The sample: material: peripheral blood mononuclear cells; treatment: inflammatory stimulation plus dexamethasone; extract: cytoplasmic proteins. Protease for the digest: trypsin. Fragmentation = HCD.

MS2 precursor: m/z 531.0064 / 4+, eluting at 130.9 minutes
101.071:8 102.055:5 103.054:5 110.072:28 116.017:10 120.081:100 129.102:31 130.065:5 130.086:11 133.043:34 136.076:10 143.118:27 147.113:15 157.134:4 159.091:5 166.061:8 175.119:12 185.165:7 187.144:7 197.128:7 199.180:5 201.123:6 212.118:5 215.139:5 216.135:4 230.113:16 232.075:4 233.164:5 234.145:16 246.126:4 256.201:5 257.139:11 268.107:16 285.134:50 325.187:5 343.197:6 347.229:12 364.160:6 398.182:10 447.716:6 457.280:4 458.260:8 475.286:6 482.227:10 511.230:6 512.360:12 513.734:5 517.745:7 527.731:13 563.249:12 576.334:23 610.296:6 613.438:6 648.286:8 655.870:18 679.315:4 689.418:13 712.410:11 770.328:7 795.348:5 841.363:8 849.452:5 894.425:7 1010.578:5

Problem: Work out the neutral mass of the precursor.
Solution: The expression (m/z − 1.00728) × 4 evaluates to 2119.996 Da.

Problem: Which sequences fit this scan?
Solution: {"FHPEHFVC[Carbamidomethyl]AFC[Carbamidomethyl]LTQLSK": "99%"}

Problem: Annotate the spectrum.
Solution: 101.071 (immonium Q), 102.055 (immonium E), 110.072 (immonium H), 120.081 (immonium F), 129.102 (y1-H2O), 130.086 (y1-NH3), 133.043 (immonium C(cam)), 147.113 (y1), 187.144 (int. LT-CO), 197.128 (int. LT-H2O), 201.123 (int. LS), 215.139 (int. LT), 216.135 (y2-H2O), 230.113 (int. TQ), 232.075 (int. C[Carbamidomethyl]A), 234.145 (y2), 257.139 (a2), 285.134 (b2), 325.187 (int. LTQ-H2O), 343.197 (int. LTQ), 347.229 (y3), 364.160 (int. HPE), 398.182 (b6^2), 447.716 (b7^2), 457.280 (y4-H2O), 458.260 (y4-NH3), 475.286 (y4), 511.230 (b4), 527.731 (b8^2), 563.249 (b9^2), 576.334 (y5), 610.296 (int. PEHFV), 648.286 (b5), 689.418 (y6), 770.328 (int. PEHFVC[Carbamidomethyl]), 849.452 (y7), 894.425 (b7)

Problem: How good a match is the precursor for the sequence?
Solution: theoretical_mz=531.0066; error=-0.3 ppm.

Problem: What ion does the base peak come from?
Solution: The signal at m/z 120.081 is annotated immonium F: the immonium ion of phenylalanine.

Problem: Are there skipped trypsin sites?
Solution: No site was missed.